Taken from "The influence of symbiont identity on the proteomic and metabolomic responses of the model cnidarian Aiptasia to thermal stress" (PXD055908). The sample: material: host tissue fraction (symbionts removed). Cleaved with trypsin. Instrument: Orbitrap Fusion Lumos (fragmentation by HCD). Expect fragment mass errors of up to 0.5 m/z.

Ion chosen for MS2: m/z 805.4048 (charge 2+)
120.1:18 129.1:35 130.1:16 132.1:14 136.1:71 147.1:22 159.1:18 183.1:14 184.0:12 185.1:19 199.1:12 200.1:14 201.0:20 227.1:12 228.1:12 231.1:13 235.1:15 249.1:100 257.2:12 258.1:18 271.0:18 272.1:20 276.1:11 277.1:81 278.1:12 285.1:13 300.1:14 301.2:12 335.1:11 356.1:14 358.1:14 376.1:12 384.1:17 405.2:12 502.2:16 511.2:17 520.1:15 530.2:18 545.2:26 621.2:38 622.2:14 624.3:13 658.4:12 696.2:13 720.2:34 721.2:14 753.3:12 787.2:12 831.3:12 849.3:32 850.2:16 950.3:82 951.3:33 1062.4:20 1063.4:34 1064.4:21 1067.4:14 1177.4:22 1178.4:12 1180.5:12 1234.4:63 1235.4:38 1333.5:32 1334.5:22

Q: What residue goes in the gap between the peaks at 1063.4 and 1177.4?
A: With a residue mass of 114.0, asparagine (N) matches the gap of 114.0.

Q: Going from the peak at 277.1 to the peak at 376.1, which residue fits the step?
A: The gap comes to 99.0. The residue that fits is valine (V), residue mass 99.1.

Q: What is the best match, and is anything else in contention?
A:
#1 IYVGNLTEVTDEEK (confidence 99%)

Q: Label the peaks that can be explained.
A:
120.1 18 ?
129.1 35 y1-H2O
130.1 16 ?
132.1 14 ?
136.1 71 Y immonium
147.1 22 y1
159.1 18 ?
183.1 14 ?
184.0 12 ?
185.1 19 ?
199.1 12 ?
200.1 14 ?
201.0 20 ?
227.1 12 ?
228.1 12 ?
231.1 13 ?
235.1 15 ?
249.1 100 a2
257.2 12 ?
258.1 18 y2-H2O
271.0 18 ?
272.1 20 ?
276.1 11 y2
277.1 81 b2
278.1 12 ?
285.1 13 ?
300.1 14 ?
301.2 12 ?
335.1 11 ?
356.1 14 ?
358.1 14 b3-H2O
376.1 12 b3
384.1 17 ?
405.2 12 y3 or a4
502.2 16 ?
511.2 17 ?
520.1 15 y4
530.2 18 b5-NH3
545.2 26 ?
621.2 38 y5
622.2 14 y5 M+1
624.3 13 ?
658.4 12 ?
696.2 13 ?
720.2 34 y6
721.2 14 y6 M+1
753.3 12 ?
787.2 12 ?
831.3 12 y7-H2O
849.3 32 y7
850.2 16 y7 M+1
950.3 82 y8
951.3 33 y8 M+1
1062.4 20 a10
1063.4 34 y9
1064.4 21 y9 M+1
1067.4 14 ?
1177.4 22 y10
1178.4 12 y10 M+1
1180.5 12 ?
1234.4 63 y11
1235.4 38 y11 M+1
1333.5 32 y12
1334.5 22 ?